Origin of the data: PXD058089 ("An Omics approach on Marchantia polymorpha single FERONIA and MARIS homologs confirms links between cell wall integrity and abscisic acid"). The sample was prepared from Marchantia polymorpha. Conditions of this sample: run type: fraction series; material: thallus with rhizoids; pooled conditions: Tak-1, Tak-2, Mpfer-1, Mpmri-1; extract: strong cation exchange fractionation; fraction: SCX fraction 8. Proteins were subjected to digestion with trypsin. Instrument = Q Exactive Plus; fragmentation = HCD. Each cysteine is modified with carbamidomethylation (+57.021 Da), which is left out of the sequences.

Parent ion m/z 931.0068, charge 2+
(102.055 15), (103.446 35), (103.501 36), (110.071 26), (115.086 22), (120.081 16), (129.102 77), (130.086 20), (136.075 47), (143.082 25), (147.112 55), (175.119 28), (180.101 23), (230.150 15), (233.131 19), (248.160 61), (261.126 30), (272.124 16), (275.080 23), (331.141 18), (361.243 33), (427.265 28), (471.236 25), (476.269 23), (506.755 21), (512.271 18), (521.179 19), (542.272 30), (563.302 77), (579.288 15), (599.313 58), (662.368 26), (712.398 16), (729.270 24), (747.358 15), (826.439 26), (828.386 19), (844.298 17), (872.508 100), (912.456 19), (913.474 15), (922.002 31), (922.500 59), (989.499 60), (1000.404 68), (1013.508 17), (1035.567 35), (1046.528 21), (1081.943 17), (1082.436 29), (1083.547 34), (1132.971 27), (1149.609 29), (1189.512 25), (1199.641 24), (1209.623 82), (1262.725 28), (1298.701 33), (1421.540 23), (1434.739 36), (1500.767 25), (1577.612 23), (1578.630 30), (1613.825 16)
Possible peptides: {"KAGGLGDLNYPLVSDLTK": "secure, 99%"}
PTMs: none | Mass error: -0.1 ppm | Bonds covered: 11 of 17 | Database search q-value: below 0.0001 | Measured neutral mass: 1859.999 Da | Order not fixed by the main ion series: K1-L5, G6-D7, P11-L12
Peaks accounted for: y1-H2O = 129.102 | y1-NH3 = 130.086 | immonium Y = 136.075 | y1 = 147.112 | y2-H2O = 230.150 | y2 = 248.160 | y3 = 361.243 | b5 = 427.265 | y4 = 476.269 | int(PLVSD) = 512.271 | y5 = 563.302 | b7 = 599.313 | y6 = 662.368 | b8 = 712.398 | b9 = 826.439 | y8 = 872.508 | precursor-H2O++ = 922.002 | precursor-NH3++ = 922.500 | b10 = 989.499 | y9 = 1035.567 | y10 = 1149.609 | b12 = 1199.641 | b13 = 1298.701 | y13 = 1434.739 | b15 = 1500.767